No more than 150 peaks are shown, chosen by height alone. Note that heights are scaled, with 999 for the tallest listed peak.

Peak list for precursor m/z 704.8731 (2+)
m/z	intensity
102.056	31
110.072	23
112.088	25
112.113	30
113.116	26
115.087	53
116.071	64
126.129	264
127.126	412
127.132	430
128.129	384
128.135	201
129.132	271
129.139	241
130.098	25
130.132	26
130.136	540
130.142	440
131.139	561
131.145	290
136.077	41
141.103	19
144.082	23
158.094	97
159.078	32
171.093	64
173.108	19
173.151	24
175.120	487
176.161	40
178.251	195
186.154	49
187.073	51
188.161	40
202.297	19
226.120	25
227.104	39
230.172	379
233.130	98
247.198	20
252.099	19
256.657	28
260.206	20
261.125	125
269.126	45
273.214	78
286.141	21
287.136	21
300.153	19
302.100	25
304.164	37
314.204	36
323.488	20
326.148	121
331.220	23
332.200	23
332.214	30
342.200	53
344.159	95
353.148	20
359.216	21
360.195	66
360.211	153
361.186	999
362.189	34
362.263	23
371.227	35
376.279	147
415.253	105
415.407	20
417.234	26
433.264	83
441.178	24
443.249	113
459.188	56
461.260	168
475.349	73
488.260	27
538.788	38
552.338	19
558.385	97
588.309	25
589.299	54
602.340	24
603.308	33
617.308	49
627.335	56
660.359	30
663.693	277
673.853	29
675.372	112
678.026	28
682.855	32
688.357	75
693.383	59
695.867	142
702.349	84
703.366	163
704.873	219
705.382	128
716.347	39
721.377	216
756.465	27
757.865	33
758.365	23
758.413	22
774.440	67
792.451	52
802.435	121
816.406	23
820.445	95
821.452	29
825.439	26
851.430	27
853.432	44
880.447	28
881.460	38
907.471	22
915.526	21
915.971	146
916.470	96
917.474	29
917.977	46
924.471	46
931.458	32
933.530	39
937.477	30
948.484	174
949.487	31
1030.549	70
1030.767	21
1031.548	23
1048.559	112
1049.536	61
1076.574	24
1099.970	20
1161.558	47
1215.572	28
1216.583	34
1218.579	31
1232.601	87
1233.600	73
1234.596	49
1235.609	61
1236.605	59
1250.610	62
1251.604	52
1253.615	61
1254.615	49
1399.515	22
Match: unknown

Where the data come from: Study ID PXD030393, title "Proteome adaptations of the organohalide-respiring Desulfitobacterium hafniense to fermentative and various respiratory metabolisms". Sample organism: Desulfitobacterium hafniense DCB-2. Recorded for this sample: strain: DCB-2; material: cells; extract: OFF-Gel peptide fraction; fraction: 02. The proteins were cleaved with trypsin. Measured on Orbitrap Fusion Lumos (HCD).